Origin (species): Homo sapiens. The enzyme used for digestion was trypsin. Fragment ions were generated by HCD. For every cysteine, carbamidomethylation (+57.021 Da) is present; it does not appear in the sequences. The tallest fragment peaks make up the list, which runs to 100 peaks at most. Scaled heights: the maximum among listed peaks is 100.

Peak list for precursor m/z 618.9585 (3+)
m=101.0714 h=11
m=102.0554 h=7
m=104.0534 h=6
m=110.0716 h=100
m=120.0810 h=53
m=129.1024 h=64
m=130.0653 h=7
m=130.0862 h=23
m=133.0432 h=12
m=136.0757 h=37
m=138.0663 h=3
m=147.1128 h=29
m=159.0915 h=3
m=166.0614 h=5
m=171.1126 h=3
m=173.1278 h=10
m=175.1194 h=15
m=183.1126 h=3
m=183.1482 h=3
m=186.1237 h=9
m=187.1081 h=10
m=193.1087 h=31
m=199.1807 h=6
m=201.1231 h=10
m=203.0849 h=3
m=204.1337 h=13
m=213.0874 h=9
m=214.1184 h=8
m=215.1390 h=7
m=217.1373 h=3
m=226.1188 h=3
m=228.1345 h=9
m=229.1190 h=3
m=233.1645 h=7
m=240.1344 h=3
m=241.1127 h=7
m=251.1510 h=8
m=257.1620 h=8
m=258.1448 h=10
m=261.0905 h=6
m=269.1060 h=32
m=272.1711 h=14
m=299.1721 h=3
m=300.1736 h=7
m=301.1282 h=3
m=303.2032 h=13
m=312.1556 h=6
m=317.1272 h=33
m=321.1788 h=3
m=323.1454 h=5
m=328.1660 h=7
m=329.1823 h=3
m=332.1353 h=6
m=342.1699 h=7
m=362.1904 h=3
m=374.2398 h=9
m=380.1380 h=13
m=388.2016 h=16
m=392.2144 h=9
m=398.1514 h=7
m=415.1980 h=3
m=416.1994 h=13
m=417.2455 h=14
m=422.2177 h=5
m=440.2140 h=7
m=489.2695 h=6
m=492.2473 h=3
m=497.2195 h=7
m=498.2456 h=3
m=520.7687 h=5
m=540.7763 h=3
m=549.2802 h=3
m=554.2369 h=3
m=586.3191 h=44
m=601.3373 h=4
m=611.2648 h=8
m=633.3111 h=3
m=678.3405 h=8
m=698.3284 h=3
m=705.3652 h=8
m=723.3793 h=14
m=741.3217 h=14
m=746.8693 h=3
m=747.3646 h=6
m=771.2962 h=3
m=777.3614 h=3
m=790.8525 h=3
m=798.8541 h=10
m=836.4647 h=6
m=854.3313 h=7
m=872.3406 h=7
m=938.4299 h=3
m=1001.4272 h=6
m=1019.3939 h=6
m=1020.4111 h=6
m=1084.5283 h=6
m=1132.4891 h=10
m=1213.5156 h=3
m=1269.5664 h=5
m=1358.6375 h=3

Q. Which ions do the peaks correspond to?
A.
147.11 → y1 +K
374.24 → y3 +VQ
489.27 → y4 +D
586.32 → y5 +P
723.38 → y6 +H
362.19 → y6^2
836.46 → y7 +I
1358.64 → y12
269.11 → b2 +HM
398.15 → b3 +E
497.22 → b4 +V
554.24 → b5 +G
611.26 → b6 +G
771.30 → b7 +C
872.34 → b8 +T
1019.39 → b9 +F
1132.49 → b10 +I
1269.57 → b11 +H
741.32 → b13^2 +PD
790.85 → b14^2 +V
129.10 → y1-H2O
130.09 → y1-NH3
257.16 → y2-H2O
258.14 → y2-NH3
705.37 → y6-H2O
380.14 → b3-H2O
854.33 → b8-H2O
241.11 → a2
201.12 → internal EV-CO
213.09 → internal PD
214.12 → internal VGG
228.13 → internal VQ
229.12 → internal EV
251.15 → internal IH
261.09 → internal ME
312.16 → internal PDV
440.21 → internal PDVQ
101.07 → immonium Q
102.06 → immonium E
104.05 → immonium M
110.07 → immonium H
120.08 → immonium F
133.04 → immonium C(cam)

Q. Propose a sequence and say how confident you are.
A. HMEVGGCTFIHPDVQK - high